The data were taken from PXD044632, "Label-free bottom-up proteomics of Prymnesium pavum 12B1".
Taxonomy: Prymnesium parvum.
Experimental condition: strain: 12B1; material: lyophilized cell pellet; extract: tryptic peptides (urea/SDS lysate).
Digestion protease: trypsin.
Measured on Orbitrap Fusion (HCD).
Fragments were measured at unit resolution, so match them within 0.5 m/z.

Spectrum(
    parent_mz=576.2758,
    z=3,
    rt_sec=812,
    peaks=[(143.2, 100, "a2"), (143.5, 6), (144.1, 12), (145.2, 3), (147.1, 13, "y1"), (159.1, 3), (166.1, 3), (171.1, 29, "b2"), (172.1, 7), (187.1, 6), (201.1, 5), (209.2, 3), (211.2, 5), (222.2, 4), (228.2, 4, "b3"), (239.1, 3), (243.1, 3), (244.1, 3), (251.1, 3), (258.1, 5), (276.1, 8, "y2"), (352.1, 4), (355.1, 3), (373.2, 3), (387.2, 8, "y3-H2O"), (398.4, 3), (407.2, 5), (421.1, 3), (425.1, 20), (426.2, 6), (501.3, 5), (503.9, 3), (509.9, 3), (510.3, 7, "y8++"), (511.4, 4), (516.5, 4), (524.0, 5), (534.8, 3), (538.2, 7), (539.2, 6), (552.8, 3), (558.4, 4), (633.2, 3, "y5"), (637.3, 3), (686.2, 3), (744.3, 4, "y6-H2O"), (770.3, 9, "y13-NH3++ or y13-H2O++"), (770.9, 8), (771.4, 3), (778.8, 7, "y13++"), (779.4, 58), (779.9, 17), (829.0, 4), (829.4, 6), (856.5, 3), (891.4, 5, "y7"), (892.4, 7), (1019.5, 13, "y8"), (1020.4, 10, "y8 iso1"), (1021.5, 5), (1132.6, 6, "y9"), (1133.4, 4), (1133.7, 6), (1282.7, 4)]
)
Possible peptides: {"AVGETHIKEENNEEK": "99%"}
Elemental formula: C71H115N21O29 | Precursor error: -6.6 ppm | Bond coverage: 8 of 14 | From protein: LOV domain-containing protein (AB1Y20_009768, A0AB34K2J2) | Protein positions: 482-496 | Observed mass: 1725.806 Da